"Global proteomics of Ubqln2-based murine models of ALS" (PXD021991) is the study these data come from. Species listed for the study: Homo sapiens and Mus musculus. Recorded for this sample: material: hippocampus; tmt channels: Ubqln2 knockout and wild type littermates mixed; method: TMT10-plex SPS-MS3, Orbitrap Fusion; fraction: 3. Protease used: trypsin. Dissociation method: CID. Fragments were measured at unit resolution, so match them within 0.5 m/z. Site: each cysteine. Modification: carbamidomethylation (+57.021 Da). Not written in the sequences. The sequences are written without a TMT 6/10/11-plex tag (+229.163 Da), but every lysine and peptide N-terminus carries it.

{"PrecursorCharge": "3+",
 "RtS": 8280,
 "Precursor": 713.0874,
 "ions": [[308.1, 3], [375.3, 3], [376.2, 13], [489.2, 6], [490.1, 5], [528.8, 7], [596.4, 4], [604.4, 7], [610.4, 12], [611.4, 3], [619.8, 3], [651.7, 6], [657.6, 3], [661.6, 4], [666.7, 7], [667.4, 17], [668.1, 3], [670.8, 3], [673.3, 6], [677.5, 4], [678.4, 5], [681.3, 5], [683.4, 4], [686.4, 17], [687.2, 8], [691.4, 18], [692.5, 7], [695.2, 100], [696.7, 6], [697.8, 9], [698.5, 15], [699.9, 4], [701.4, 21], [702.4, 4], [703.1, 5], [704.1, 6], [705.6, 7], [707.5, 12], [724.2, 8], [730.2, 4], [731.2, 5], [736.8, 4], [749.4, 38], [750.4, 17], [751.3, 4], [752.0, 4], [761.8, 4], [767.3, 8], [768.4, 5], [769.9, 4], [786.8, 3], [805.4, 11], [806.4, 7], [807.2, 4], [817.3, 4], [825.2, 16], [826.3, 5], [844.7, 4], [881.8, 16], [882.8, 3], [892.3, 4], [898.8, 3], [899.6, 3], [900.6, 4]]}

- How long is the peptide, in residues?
  Its length is 15 residues.

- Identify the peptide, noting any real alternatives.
  LPHTAPPIYLNSDLK
ID confidence: 99%

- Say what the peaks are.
  - 695.2: y10++
- 749.4: b5
- 691.4: y4
- 750.4: b5 M+1
- 686.4: y10-NH3++ or y10-H2O++
- 881.8: b14++
- 825.2: b13++
- 376.2: y1
- 610.4: b9++
- 805.4: y5
- 604.4: y3
- 528.8: b8++
- 692.5: y4 M+1
- 806.4: y5 M+1
- 678.4: b4

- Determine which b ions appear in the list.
  b4, b5, b8, b9, b13 and b14.